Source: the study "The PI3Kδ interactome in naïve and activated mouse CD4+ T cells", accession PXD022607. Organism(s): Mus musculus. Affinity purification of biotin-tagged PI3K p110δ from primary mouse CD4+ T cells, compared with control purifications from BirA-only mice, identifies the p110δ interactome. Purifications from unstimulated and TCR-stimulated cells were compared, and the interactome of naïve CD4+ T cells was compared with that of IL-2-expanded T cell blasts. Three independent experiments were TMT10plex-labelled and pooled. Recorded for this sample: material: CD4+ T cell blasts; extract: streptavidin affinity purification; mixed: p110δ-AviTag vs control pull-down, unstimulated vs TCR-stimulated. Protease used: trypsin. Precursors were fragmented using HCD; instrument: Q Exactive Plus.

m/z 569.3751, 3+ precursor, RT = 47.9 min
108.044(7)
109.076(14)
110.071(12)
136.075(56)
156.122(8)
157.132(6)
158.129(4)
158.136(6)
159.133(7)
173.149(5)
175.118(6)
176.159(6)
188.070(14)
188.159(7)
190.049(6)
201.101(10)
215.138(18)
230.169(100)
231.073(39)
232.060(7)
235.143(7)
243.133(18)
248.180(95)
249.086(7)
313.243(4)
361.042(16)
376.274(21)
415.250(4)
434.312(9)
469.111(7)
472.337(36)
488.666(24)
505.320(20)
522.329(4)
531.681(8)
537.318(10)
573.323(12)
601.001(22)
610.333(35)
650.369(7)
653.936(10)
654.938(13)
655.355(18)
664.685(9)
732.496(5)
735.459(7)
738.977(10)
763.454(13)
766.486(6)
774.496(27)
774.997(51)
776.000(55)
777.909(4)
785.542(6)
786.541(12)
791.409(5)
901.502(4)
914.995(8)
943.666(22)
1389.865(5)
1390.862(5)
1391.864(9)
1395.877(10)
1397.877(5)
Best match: none found
Precursor neutral mass: 1705.103 Da